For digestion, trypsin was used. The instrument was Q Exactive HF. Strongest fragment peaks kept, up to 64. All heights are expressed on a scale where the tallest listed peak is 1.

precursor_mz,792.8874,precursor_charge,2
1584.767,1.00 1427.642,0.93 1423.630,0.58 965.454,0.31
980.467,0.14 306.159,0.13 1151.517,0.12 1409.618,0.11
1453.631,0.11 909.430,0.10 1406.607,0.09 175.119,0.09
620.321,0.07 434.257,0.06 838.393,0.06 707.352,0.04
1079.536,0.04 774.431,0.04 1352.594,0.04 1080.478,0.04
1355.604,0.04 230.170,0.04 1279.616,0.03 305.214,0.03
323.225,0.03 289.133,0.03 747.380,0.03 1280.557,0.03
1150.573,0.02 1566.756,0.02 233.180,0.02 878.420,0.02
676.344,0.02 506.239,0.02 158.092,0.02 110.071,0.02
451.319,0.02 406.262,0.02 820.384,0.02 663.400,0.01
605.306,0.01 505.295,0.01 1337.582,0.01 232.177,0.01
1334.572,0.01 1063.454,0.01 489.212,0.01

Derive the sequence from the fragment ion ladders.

The uncharged mass of the precursor at m/z 792.8874 (2+) is 1583.760 Da.

y series (read from the C-terminus; start 19.018, water plus a proton):
y1 175.119: +156.101 = R
y2 306.159: +131.040 = M
y4 506.239: +200.080 = tentatively A + E, order unknown
y5 605.306: +99.067 = V
y6 676.344: +71.038 = A
y7 747.380: +71.036 = A
y8 878.420: +131.040 = M
y9 965.454: +87.034 = S
y10 1080.478: +115.024 = D
y11 1151.517: +71.039 = A
Gap from the last y ion to MH+: 433.25 = E with the terminal +304.21

b-ion series, N-terminus onward, starting at 1.007 (a proton):
b1 434.257: +433.250 = E with the terminal +304.21
b2 505.295: +71.038 = A
b3 620.321: +115.026 = D
b4 707.352: +87.031 = S
b5 838.393: +131.041 = M
b6 909.430: +71.037 = A
b7 980.467: +71.037 = A
b8 1079.536: +99.069 = V
b9 1150.573: +71.037 = A
b10 1279.616: +129.043 = E
End of the b ladder to MH+ - H2O: 287.14 = tentatively M + R, or T + W, order unknown

Match = (tmtpro)-EADSMAAVAEMR, mass (calc.) = 1583.761 Da.

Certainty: near certain
Assignments:
ion	m/z
y1-17	158.092
y1	175.119
y2-17	289.133
cleaved tag	305.214
y2	306.159
a1	406.262
b1	434.257
y4-17	489.212
b2	505.295
y4	506.239
y5	605.306
b3	620.321
y6	676.344
b4	707.352
y7	747.380
b5-18	820.384
b5	838.393
y8	878.420
b6	909.430
y9	965.454
b7	980.467
y10-17	1063.454
b8	1079.536
y10	1080.478
b9	1150.573
y11	1151.517
b10	1279.616
prec	1584.767